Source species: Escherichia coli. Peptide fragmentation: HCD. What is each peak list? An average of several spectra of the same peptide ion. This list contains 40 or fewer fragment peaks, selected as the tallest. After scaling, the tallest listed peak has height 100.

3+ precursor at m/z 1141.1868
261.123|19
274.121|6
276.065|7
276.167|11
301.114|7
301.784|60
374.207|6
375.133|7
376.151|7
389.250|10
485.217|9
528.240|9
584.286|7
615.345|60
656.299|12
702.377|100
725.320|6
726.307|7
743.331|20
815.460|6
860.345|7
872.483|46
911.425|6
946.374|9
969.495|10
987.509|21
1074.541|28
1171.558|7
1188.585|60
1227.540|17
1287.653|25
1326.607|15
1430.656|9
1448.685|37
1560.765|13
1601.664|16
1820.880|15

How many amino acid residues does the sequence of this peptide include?
Residue count: 32.

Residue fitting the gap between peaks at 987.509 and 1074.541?
Here the gap is 87.032, a match for serine (S) with its residue mass of 87.032.

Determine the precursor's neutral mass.
The neutral mass is 3420.539 Da, from (m/z − 1.00728) × 3.

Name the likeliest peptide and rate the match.
NDAGGLQSPAC[+57.0215]GVVC[+57.0215]DPYIC[+57.0215]VNSDGISPELTR
P(correct): 99%

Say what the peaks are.
y6 at 702.377; y11 at 1188.585; y5 at 615.345; y8 at 872.483; y10 at 1074.541; y12 at 1287.653; y9 at 987.509; b8 at 743.331; internal PY at 261.123; b13 at 1227.540; b16 at 1601.664; y16 at 1820.880; b14 at 1326.607; y14 at 1560.765; b7 at 656.299; y2 at 276.167; y3 at 389.250; y9-H2O at 969.495; b6 at 528.240; y13-NH3 at 1430.656; internal PAC[+57.0215]GV at 485.217; internal C[+57.0215]D at 276.065; internal PAC[+57.0215]GVV at 584.286; internal VC[+57.0215]D at 375.133; b8-NH3 at 726.307; b3 at 301.114; y11-NH3 at 1171.558; internal DPY at 376.151; internal PYI at 374.207; b10 at 911.425; y7 at 815.460; internal IC[+57.0215] at 274.121; b8-H2O at 725.320

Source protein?
Uncharacterized protein YcgJ (ycgJ, P76001), residues 25 to 56.

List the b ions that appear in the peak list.
b3, b6, b7, b8, b10, b13, b14 and b16.

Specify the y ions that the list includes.
y2, y3, y5, y6, y7, y8, y9, y10, y11, y12, y14 and y16.